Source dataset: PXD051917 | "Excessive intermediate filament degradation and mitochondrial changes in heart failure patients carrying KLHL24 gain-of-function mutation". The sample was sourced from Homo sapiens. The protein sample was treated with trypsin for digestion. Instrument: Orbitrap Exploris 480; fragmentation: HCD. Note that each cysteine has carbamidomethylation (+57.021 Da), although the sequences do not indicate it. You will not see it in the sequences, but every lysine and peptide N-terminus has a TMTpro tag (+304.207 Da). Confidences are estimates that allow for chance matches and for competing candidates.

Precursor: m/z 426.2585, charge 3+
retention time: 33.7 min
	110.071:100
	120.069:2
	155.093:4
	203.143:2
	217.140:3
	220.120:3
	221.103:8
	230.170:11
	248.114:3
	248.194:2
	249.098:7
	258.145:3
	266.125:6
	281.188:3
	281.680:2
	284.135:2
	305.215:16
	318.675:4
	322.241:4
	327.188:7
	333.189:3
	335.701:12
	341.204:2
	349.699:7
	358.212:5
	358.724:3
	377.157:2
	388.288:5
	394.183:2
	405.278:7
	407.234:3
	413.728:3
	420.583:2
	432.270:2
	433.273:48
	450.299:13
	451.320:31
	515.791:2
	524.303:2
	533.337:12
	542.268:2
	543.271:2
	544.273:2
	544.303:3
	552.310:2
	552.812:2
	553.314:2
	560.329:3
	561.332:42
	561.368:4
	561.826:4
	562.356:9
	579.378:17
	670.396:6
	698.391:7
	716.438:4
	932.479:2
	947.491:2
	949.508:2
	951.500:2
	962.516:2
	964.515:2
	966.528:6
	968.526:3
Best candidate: AQGHGAK
Estimated confidence: 0.60
Next best: AGQHGAK (0.05)
The peaks leave doubt about the order of one residue pair.
Peak assignments, taking the likeliest candidate:
110.071: Imm-H
561.332: b3
451.320: y1
579.378: y3
305.215: tag ion
533.337: a3
562.356: y3-NH3
349.699: b4^2+
698.391: b4
266.125: internal HGA
670.396: a4
716.438: y4
561.368: y3-H2O
544.303: b3-NH3
358.724: y4^2+
413.728: b6^2+
281.680: y3-NH3^2+
420.583: p-NH3^3+